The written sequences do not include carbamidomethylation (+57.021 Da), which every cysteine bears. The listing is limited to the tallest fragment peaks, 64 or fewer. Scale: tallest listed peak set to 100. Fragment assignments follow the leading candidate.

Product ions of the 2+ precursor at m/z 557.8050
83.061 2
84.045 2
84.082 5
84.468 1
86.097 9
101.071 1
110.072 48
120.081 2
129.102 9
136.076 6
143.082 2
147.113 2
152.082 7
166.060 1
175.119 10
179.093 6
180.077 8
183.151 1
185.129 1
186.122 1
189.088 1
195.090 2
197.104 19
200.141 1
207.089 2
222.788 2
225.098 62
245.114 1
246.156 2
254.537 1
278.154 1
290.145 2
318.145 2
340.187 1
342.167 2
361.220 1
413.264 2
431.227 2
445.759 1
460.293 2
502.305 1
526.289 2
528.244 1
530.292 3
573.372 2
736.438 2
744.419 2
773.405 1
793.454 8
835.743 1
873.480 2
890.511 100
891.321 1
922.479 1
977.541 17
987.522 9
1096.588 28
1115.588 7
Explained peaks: y8 = 890.51 | b2 = 225.10 | Imm-H = 110.07 | a2 = 197.10 | y9 = 977.54 | y1 = 175.12 | Imm-L/I = 86.10 | y7 = 793.45 | Imm-Y = 136.08 | y6 = 736.44 | b2-18 = 207.09 | y4 = 460.29 | y5 = 573.37 | y8-17 = 873.48 | PGY internal = 318.15 | PGYL internal = 431.23 | y8(2+) = 445.76 | y3 = 361.22 | b9-18 = 922.48
Peptide matches:
1. HSPGYLVVSR [confident]
PTMs: none
Formula: C50H79N15O14
Monoisotopic mass: 1113.5931 Da
Explained intensity: 70%
Backbone bonds with an ion: 8 of 9
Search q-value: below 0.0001
Residues the ladder does not order: V8-S9

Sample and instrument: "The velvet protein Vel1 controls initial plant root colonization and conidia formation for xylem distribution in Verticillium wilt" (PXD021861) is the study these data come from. Taxonomy: Verticillium dahliae JR2. The sample: strain: JR2; material: mycelium; medium: potato dextrose medium; time: 72 h growth; extract: GFP-Trap affinity pull-down. Enzyme: trypsin. Data acquired on Q Exactive HF. The peak lists were processed by MaxQuant, which moves fragments of known charge to their 1+ m/z.